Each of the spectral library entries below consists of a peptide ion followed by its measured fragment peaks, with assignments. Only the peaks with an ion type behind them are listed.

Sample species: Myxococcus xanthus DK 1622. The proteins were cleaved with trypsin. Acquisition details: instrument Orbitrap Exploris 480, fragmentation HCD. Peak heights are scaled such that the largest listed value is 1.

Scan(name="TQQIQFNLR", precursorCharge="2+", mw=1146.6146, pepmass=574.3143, data={288.2039: (0.046, "y2+"), 330.1796: (0.023, "a3+"), 340.1624: (0.027, "b3-H2O+"), 341.1446: (0.053, "b3-NH3+"), 358.1722: (0.244, "b3+"), 370.2086: (0.026, "internal QQI"), 402.2470: (0.093, "y3+"), 471.2571: (0.045, "b4+"), 517.2752: (0.024, "internal QIQF"), 549.3149: (0.277, "y4+"), 660.3478: (0.081, "y5-NH3+"), 677.3730: (0.549, "y5+"), 790.4572: (0.556, "y6+"), 901.4919: (0.142, "y7-NH3+"), 918.5159: (1.000, "y7+"), 1029.5496: (0.067, "y8-NH3+")})
Confidence: near certain, 99%